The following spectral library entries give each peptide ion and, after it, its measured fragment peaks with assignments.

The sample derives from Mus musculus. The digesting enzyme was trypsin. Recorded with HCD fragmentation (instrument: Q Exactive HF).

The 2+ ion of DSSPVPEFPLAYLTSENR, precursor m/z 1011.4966
120.081 9 F immonium
129.102 5
136.076 11 Y immonium
157.097 8 internal-SP-CO
167.081 5 internal-SP-H2O
169.134 92 internal-PV-CO
173.128 4
175.120 10 y1
183.149 8 internal-PL-CO
185.057 8 b2-H2O
185.092 19 internal-SP
197.129 30 internal-PV
199.108 28 internal-PE-CO
211.144 7 internal-PL
213.087 5
215.139 6 internal-LT
227.103 100 internal-PE
238.155 6
252.098 11
254.076 11
256.166 6
266.150 19 internal-SPV-H2O
270.109 9
272.088 29 b3-H2O
282.108 6
282.181 8 internal-PLA
284.160 12 internal-SPV
289.161 20 y2
300.119 5
312.153 11
312.179 11
326.135 8
344.145 8
346.176 11
351.130 6
357.140 11
369.140 32 b4-H2O
374.171 54 internal-PEF
387.150 35 b4
418.205 5 y3
423.224 5 internal-PVPE
450.197 5
458.224 7 a5
468.210 12 b5-H2O
486.218 13 b5
489.196 9
505.238 15 y4
582.305 9 y10 2+
584.307 5 internal-PEFPL
606.285 20 y5
627.346 4
655.345 8 internal-PEFPLA
655.841 10 y11 2+
656.342 14 y11 2+ isotope
719.369 24 y6
768.889 15 y13 2+
818.406 5
882.432 28 y7
953.466 19 y8
1066.555 6 y9
1163.606 99 y10
1310.676 24 y11
1439.716 7 y12
1536.769 100 y13
Confidence in the match: 99%

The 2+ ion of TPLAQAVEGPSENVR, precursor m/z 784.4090
120.081 36
129.102 58
130.086 23
136.076 42
138.055 12
143.118 41
147.113 17
156.077 12
157.133 11 internal-LA-CO
169.098 11
171.113 65 a2
175.119 50 y1
183.149 43 internal-PL-CO
185.128 13 internal-LA
187.144 14
197.129 15
199.108 42 b2
200.103 21 internal-AQ
201.123 17
211.145 34 internal-PL
213.086 14
215.139 36
217.081 12 internal-SE
226.118 15
235.145 24
240.134 17
242.150 15
243.133 32
244.165 16
245.112 29
254.151 11
258.145 11
263.139 12
282.182 32 internal-PLA
294.182 40 b3-H2O
299.171 13 internal-QAV
312.192 71 b3
313.191 18
365.218 16 b4-H2O
370.209 16 internal-AQAV
383.231 46 b4
388.229 12 y3
400.257 12
410.241 20 internal-PLAQ
413.203 12
511.287 20 b5
540.313 11
564.313 17 b6-H2O
582.326 28 b6
634.359 12
701.358 34 y6
733.883 16 y14 2+
758.380 100 y7
804.457 16
887.421 76 y8
905.506 16
986.489 64 y9
1057.527 77 y10
1121.581 16
1168.558 11 y11-NH3
1185.586 40 y11
1256.624 36 y12
1306.662 15
1369.700 14 y13
Confidence in the match: 99%

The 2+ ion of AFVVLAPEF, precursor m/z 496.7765
120.081 100 F immonium
129.102 7
130.065 5
130.086 2
132.102 2
133.061 11
133.086 6
136.075 4
141.102 5 internal-AP-CO
143.118 3
147.113 2
155.082 9
157.133 3 internal-LA-CO
159.092 6
166.086 23 y1
169.097 5 internal-AP
171.112 3
171.149 3 internal-VV-CO
173.128 3
175.119 4
183.149 6
185.128 4 internal-LA
187.088 2
191.118 24 a2
197.128 2
199.108 13 internal-PE-CO
199.144 5 internal-VV
199.180 4
201.123 5
204.098 2
211.145 5
213.159 3 internal-VL
217.134 2
219.113 19 b2
227.103 24 internal-PE
231.114 2
245.094 3
247.145 3 internal-FV
268.165 4
273.159 3
277.118 11 y2-H2O
282.182 3 internal-LAP
284.197 5 internal-VLA
290.149 2
292.130 6
298.141 3 internal-APE
302.151 2
312.228 4 internal-VVL
318.181 15 b3
332.197 2
365.219 2
374.170 4 y3-H2O
383.192 4
386.243 2
389.218 3
392.181 14 y3
400.218 5
417.249 5 b4
431.265 3
463.218 4 y4
477.824 2
488.287 3
502.307 2
Confidence in the match: 99%

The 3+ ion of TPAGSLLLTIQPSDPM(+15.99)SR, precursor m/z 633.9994
120.081 26
129.102 27
130.086 8
136.076 25
143.118 9
147.113 10
157.097 7
157.134 34
159.092 8
171.112 12 a2
173.128 16
175.119 20 y1
185.128 19
187.144 38
197.128 20
199.107 9 b2
199.180 60
201.123 21
215.139 27
217.082 7
226.119 9 internal-PAG
227.175 53
229.118 10
230.113 18
242.150 17 a3
243.133 23
288.203 7
300.119 8 internal-PSD
310.212 8
313.150 8 internal-QPS
356.218 55
403.179 23 y7 2+
418.747 22
442.241 84 y4-CH4SO
458.206 10 y8-H2O 2+
469.302 16
487.262 22
506.239 100 y4
509.271 20 b6-H2O
527.281 15 b6
539.319 12 internal-PAGSLL
586.333 16
622.355 21 b7-H2O
640.365 29 b7
652.402 9
670.352 8
687.379 62
708.298 11 y6
723.410 9
735.438 18 b8-H2O
741.352 65 y7-CH4SO
753.449 15 b8
800.462 39
805.350 75 y7
818.480 9
836.489 36 b9-H2O
852.378 12
869.404 9 y8-CH4SO
913.546 20
916.388 8 y8-NH3
933.407 8 y8
968.495 8
1042.590 21
1082.529 7
Confidence in the match: 99%